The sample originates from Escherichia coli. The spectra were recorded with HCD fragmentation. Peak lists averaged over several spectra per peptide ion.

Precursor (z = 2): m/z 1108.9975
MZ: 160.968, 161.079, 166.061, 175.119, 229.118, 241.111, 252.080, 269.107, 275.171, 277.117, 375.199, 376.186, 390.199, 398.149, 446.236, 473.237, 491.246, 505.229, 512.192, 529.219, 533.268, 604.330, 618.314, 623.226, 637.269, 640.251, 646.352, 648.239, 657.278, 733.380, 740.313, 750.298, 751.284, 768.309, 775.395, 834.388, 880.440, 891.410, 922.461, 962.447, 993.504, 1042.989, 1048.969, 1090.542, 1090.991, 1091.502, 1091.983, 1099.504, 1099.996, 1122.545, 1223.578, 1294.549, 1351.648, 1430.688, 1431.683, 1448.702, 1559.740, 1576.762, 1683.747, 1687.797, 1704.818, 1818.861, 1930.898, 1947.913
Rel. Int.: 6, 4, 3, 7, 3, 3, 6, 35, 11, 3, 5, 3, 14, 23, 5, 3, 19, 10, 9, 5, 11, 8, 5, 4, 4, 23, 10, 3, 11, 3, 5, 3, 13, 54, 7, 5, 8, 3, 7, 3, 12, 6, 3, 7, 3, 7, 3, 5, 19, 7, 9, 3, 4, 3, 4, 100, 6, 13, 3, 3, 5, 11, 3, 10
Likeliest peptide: MHEN[+0.9840]QQPQTEAFELSAAER
Estimated confidence: 98%
Formula: C92H141N27O35S
Monoisotopic mass: 2215.9804 Da
From protein: NADH-quinone oxidoreductase subunit E (nuoE, P0AFD1)
Organism: Escherichia coli
Residues the ladder does not order: M1-H2, Q8-T9, A17-E18
Assigned peaks: 175.119 y1 | 375.199 y3 | 446.236 y4 | 533.268 y5 | 646.352 y6 | 775.395 y7 | 922.461 y8 | 993.504 y9 | 1122.545 y10 | 1351.648 y12 | 1448.702 y13 | 1576.762 y14 | 1704.818 y15 | 269.107 b2 | 398.149 b3 | 1430.688 y13-H2O | 1431.683 y13-NH3 | 1559.740 y14-NH3 | 1687.797 y15-NH3 | 623.226 b5-H2O | 751.284 b6-H2O | 241.111 a2 | 1099.996 prec-H2O++ | 277.117 FE internal | 390.199 FEL internal